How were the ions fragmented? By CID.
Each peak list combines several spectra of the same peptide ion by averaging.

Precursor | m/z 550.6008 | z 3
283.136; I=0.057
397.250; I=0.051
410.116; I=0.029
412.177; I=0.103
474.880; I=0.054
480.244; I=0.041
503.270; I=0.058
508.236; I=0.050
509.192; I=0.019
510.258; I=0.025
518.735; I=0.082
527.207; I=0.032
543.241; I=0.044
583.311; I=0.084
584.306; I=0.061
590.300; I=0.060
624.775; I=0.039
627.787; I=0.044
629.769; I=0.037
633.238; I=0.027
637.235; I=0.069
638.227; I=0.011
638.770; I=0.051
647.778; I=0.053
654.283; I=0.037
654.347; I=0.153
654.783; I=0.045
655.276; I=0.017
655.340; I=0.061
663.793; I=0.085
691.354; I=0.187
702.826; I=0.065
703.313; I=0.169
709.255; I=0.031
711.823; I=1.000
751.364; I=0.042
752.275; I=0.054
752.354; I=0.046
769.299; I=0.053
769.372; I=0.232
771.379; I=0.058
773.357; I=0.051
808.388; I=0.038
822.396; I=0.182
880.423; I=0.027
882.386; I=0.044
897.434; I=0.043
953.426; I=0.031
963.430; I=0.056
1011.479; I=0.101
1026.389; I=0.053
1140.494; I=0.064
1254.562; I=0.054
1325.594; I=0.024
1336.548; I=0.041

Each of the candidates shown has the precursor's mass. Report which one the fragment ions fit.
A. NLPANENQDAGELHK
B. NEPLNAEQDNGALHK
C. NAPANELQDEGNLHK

A, sequence NLPANENQDAGELHK. In terms of matched b and y ions, the counts are 13 for A, 4 for B and 4 for C.

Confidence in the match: 99%
Identified fragments: 283.14 -> internal-PAN | 397.25 -> y3 | 412.18 -> internal-PANE | 474.88 -> y13³⁺ | 510.26 -> b5 | 583.31 -> y5 | 584.31 -> y5 13C | 627.79 -> y11²⁺ | 654.28 -> y12-H2O²⁺ | 654.35 -> y6 | 654.78 -> y12-NH3²⁺ | 655.28 -> y12-NH3²⁺ 13C | 655.34 -> y6 13C | 702.83 -> y13-H2O²⁺ | 703.31 -> y13-NH3²⁺ | 711.82 -> y13²⁺ | 751.36 -> y7-H2O | 752.35 -> b14²⁺ | 769.37 -> y7 | 880.42 -> y8-NH3 | 897.43 -> y8 | 1011.48 -> y9 | 1140.49 -> y10 | 1254.56 -> y11 | 1325.59 -> y12